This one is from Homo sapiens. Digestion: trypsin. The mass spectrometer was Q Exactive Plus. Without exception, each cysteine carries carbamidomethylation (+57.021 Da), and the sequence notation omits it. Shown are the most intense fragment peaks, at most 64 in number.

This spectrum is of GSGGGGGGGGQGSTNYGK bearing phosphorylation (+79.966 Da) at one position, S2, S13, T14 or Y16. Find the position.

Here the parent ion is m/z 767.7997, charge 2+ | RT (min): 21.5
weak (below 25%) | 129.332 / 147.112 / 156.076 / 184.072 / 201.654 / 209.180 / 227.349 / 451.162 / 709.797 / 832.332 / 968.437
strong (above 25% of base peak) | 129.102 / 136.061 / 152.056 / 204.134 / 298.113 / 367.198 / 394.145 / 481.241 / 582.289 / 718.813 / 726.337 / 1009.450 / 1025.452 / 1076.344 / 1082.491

Looking at y7 at 726.337, y11 at 1025.452 and y12 at 1082.491, the match is with S2, not with S13. The evidence from y5 at 582.289, y7 at 726.337 and y11 at 1025.452 fits S2 and not T14. The ions y3 at 367.198, y7 at 726.337 and y11 at 1025.452 fit S2 and not Y16. The site is S2, that is, GS[+79.9663]GGGGGGGGQGSTNYGK.

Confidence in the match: confident
Peak identities:
y1-H2O	129.102
y1	147.112
b3-H3PO4	184.072
y2	204.134
b5-H3PO4	298.113
y3	367.198
y4	481.241
y5	582.289
p-H3PO4++	718.813
y7	726.337
y10	968.437
y11	1025.452
y12	1082.491